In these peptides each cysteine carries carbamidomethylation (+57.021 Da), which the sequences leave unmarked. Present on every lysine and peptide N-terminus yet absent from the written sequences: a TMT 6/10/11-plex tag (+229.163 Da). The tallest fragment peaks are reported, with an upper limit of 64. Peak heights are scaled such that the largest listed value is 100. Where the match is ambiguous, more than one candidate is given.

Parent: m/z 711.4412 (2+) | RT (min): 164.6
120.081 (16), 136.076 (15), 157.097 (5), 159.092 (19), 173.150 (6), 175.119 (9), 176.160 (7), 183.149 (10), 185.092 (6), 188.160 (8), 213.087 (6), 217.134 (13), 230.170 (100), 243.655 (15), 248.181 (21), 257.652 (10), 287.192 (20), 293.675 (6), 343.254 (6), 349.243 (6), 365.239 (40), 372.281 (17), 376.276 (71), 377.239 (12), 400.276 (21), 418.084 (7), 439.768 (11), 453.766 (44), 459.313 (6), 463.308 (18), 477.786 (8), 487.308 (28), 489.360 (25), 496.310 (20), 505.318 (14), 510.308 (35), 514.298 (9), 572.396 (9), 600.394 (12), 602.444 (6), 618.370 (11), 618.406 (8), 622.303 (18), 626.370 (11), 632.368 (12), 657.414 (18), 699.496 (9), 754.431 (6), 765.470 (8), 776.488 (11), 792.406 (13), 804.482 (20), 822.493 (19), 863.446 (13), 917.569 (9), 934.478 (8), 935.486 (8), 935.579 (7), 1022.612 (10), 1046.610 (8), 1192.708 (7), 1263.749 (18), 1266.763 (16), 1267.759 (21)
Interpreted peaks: 376.276: y1 | 505.318: y2 | 618.406: y3 | 765.470: y4 | 822.493: y5 | 935.579: y6 | 1022.612: y7 | 287.192: b1 | 400.276: b2 | 487.308: b3 | 600.394: b4 | 657.414: b5 | 804.482: b6 | 917.569: b7 | 1046.610: b8 | 372.281: a2 | 459.313: a3 | 572.396: a4 | 776.488: a6 | 120.081: imm F | 230.170: intact tag
Peptide candidates:
1) GLSLGFLEK (almost certain)
Molecular formula: C61[13C]8H114N12[15N]2O17; Precursor mass error: -1.2 ppm; Cleavages seen: 8 of 8; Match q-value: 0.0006; Stretches of unproven order: none

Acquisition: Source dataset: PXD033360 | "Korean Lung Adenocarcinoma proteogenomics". Source species: Homo sapiens. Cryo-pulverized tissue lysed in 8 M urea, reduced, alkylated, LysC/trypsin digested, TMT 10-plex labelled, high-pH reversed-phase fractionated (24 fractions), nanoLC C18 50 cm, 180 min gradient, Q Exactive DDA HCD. Recorded for this sample: material: lung tissue; clinical group: never-smoker lung adenocarcinoma without EGFR or ALK alteration; extract: tryptic peptides, high-pH reversed-phase fraction, global proteome; fraction: 23. The protease here was trypsin. Acquired on Q Exactive with HCD.